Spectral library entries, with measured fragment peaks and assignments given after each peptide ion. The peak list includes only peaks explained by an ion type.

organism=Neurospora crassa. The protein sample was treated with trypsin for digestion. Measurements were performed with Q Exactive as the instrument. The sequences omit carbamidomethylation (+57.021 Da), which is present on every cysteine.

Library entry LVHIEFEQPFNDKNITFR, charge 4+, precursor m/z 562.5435
1007.529:16 <y_8>
893.489:11 <y_7>
868.454:7 <b_7>
778.459:15 <y_6>
739.417:16 <b_6>
711.416:4 <a_6>
650.365:26 <y_5>
626.329:25 <y_10++>
592.349:20 <b_5>
577.802:11 <y_9++>
536.321:13 <y_4>
504.268:9 <y_8++>
474.199:4 <internal-PFND>
463.303:11 <b_4>
435.307:4 <a_4>
423.236:22 <y_3>
380.194:8 <internal-HIE>
362.184:7 <internal-HIE-H2O>
359.172:6 <internal-PFN>
350.220:40 <b_3>
332.209:5 <b_3-H2O>
322.188:6 <y_2>
277.119:4 <internal-EF>
251.151:13 <internal-HI>
249.123:5 <internal-TF>
245.130:7 <internal-PF>
237.135:6 <internal-VH>
223.156:7 <internal-HI-CO>
217.135:26 <internal-PF-CO>
215.140:5 <internal-IT>
175.120:21 <y_1>
158.093:5 <y_1-NH3>
120.081:100 <imm F>
110.072:24 <imm H>
102.056:19 <imm E>
101.072:16 <imm Q>
Estimated probability: 98%